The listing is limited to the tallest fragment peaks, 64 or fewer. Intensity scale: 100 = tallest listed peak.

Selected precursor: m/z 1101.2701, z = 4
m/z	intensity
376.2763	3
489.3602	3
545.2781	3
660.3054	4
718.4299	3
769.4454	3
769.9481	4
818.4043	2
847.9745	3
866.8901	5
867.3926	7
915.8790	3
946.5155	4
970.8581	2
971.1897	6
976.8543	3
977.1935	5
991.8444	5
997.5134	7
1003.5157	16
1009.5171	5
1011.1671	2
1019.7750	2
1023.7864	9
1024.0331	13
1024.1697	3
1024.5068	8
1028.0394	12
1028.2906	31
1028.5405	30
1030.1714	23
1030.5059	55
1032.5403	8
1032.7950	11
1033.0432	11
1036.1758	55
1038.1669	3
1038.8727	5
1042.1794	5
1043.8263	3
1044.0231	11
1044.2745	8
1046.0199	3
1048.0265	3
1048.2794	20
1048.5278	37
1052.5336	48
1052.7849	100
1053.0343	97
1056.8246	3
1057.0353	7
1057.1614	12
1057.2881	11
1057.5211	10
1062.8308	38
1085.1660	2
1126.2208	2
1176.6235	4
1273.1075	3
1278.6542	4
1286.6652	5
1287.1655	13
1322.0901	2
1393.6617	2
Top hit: [TMT6plex]-RES[Phospho]NLS[Phospho]DK[TMT6plex]S[Phospho]DK[TMT6plex]PNINEQNNDVMNNNDLK[TMT6plex]
Reliability: toss-up
Runners-up: none
Observed mass: 4401.051 Da
Assigned peaks: 376.2763 = y(1) | 489.3602 = y(2) | 718.4299 = y(4) | 866.8901 = b(10)-H3PO4²⁺ | 867.3926 = b(10)-H3PO4²⁺ iso1 | 915.8790 = b(10)²⁺ | 946.5155 = y(6) | 1176.6235 = y(8) | 1286.6652 = y(18)²⁺ | 1287.1655 = y(18)²⁺ iso1

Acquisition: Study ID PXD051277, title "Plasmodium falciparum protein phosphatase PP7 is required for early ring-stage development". The sample comes from Plasmodium falciparum 3D7. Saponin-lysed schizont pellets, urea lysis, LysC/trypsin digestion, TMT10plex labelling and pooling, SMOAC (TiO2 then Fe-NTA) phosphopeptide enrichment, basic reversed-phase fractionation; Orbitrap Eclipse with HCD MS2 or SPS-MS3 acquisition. The sample: strain: 3D7 DiCre PP7-HA:loxP; material: schizonts (saponin-lysed parasite pellet); medium: RPMI 1640 with Albumax II in human erythrocytes; extract: SMOAC phosphopeptide enrichment, basic reversed-phase fractionation; tmt channels: vehicle (DMSO) vs rapamycin-induced PP7 disruption, 5 each; fraction: fraction 4. The proteins had been digested by trypsin. The mass spectrometer used was Orbitrap Eclipse, with CID as the fragmentation method.